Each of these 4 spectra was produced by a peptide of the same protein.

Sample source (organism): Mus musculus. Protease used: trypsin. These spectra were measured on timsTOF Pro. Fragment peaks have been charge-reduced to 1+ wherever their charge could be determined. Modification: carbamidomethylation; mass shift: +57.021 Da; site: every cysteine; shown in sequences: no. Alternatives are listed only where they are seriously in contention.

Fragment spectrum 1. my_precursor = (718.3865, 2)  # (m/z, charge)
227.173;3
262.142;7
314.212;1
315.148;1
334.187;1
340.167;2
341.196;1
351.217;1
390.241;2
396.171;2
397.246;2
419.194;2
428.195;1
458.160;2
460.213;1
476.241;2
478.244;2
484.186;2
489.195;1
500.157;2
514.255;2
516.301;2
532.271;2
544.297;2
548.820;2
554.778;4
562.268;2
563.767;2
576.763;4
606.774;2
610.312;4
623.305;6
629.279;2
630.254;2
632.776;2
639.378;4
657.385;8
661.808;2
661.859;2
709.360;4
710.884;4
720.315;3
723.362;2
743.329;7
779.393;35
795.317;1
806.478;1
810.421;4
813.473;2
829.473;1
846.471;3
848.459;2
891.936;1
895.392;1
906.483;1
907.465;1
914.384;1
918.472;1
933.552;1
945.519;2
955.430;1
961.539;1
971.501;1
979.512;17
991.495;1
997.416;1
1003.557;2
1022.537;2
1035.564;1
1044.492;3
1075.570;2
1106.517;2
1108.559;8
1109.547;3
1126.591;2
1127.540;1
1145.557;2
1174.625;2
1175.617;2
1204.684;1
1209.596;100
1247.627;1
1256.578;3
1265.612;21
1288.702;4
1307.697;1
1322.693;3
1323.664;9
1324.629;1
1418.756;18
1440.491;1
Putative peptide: IITEK(+72.02)GVFDVDK (confidence 90%)
What each peak is: [(262.142, "y2"), (476.241, "y4"), (623.305, "y5"), (779.393, "y7"), (979.512, "y8"), (1108.559, "y9"), (554.778, "y9 2+"), (1209.596, "y10"), (1322.693, "y11"), (227.173, "b2"), (657.385, "b5"), (813.473, "b7"), (1075.570, "b9"), (1174.625, "b10"), (639.378, "b5-H2O"), (419.194, "internal GVFD"), (544.297, "internal ITEK(+72.02)")]

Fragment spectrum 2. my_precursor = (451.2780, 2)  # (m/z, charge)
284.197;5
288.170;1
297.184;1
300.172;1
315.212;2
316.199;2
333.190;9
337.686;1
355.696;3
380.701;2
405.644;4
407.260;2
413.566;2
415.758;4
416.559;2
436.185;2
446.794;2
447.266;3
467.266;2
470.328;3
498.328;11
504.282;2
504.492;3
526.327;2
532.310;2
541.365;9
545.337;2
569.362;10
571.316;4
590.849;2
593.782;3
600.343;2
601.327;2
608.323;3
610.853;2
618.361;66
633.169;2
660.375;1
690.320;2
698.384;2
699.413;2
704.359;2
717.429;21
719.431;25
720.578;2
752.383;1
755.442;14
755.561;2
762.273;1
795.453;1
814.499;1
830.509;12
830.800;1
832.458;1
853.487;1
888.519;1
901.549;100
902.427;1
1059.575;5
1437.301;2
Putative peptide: ALVK(+86.04)AWK (confidence 90%)
What each peak is: [(333.190, "y2"), (618.361, "y4"), (717.429, "y5"), (830.509, "y6"), (415.758, "y6 2+"), (284.197, "b3"), (498.328, "b4"), (569.362, "b5"), (755.442, "b6"), (601.327, "y4-NH3"), (541.365, "a5"), (901.549, "precursor")]

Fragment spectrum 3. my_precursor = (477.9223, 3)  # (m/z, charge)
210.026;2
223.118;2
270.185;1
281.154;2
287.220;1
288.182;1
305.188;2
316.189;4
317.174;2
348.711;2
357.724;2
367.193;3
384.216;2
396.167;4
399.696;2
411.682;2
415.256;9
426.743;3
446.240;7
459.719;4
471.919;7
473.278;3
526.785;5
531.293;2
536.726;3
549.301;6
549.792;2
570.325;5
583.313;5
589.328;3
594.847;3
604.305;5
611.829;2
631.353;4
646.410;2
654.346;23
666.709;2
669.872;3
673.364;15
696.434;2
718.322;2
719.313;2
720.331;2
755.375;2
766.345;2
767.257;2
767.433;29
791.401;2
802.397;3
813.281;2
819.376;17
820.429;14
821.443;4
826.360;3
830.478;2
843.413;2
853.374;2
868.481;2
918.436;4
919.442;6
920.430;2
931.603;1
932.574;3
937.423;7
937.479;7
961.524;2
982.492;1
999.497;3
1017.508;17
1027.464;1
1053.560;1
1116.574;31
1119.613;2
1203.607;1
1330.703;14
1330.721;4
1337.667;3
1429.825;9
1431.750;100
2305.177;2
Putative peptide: TK(+86.04)VVVTM(+15.99)EHSAK (confidence 90%)
What each peak is: [(718.322, "y6"), (819.376, "y7"), (918.436, "y8"), (459.719, "y8 2+"), (1017.508, "y9"), (1116.574, "y10"), (1330.703, "y11"), (316.189, "b2"), (415.256, "b3"), (357.724, "b6 2+"), (755.375, "y7-CH4SO"), (999.497, "y9-H2O"), (549.792, "y10-H2O 2+"), (696.434, "b6-H2O"), (471.919, "precursor-H2O 3+"), (1431.750, "precursor")]

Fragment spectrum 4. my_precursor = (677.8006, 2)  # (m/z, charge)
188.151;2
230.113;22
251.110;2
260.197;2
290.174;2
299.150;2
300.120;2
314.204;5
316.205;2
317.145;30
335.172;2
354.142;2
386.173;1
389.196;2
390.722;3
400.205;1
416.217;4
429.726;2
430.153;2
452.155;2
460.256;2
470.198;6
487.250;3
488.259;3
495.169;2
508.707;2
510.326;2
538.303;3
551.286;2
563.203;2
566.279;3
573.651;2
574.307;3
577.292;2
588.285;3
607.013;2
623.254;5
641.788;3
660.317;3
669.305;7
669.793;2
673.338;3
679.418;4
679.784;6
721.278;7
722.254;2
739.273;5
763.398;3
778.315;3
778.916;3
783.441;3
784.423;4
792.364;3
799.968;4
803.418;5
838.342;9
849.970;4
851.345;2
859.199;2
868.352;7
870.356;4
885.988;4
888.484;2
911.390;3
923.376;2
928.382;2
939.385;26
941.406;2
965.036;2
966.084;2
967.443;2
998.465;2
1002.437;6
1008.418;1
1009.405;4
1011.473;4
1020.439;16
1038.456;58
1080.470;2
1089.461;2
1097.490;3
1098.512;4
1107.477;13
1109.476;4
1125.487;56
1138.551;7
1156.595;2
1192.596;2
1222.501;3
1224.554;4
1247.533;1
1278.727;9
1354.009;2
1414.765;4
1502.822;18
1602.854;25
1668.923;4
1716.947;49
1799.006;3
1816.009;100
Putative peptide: K(+72.02)STGCDFAVSPN (confidence 90%)
What each peak is: [(230.113, "y2"), (317.145, "y3"), (416.217, "y4"), (487.250, "y5"), (721.278, "b6"), (868.352, "b7"), (939.385, "b8"), (470.198, "b8 2+"), (1038.456, "b9"), (1125.487, "b10"), (300.120, "y3-NH3"), (1020.439, "b9-H2O"), (1107.477, "b10-H2O"), (911.390, "a8"), (1097.490, "a10")]

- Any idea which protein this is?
  Succinyl-CoA:3-ketoacid coenzyme A transferase 1, mitochondrial (Oxct1, Q9D0K2).

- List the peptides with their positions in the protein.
  ALVKAWK (208-214), TKVVVTMEHSAK (435-446), IITEKGVFDVDK (469-480), KSTGCDFAVSPN (500-511).

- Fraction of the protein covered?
  In residues: 43 of 520, or 8%.